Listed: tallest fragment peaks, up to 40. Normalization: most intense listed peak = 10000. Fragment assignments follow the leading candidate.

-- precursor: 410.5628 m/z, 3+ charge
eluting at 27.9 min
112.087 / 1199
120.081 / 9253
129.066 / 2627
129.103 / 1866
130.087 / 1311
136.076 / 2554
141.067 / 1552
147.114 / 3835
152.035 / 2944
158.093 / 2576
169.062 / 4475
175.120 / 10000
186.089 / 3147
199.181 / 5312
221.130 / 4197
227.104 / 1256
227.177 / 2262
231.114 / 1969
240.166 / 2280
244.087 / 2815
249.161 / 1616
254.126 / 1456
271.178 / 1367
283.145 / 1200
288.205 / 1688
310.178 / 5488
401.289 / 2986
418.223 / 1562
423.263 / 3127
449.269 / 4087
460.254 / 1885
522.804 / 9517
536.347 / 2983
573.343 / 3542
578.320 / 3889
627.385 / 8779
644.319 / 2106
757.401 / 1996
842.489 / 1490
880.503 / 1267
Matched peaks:
112.087,imm R-NH3
120.081,imm F
158.093,a2
169.062,b2-NH3
175.120,y1
186.089,b2
199.181,internal LL-CO
227.104,internal PE
227.177,internal LL
271.178,y2-NH3
288.205,y2
401.289,y3
418.223,internal FNR
449.269,y7++
522.804,y8++
578.320,y9-NH3++
627.385,y5
880.503,y7-NH3
Match: GQFNRPELLR
Posterior probability: 0.99
Not ruled out: n/a
Modifications: none; Calculated mass: 1228.6677 Da; Mass error: -0.9 ppm; Matched intensity: 58%; Bonds covered: 6 of 9; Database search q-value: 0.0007; Organism: Drosophila melanogaster; Order not fixed by the main ion series: G1-Q2, N4-R5, P6-E7

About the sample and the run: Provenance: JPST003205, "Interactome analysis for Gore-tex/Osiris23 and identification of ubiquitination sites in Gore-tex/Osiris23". Source organism: Drosophila melanogaster. Recorded for this sample: strain: Schneider 2 (S2) cells; material: cultured cells; medium: Sf-900II serum-free medium. Enzymatic digestion was performed using trypsin.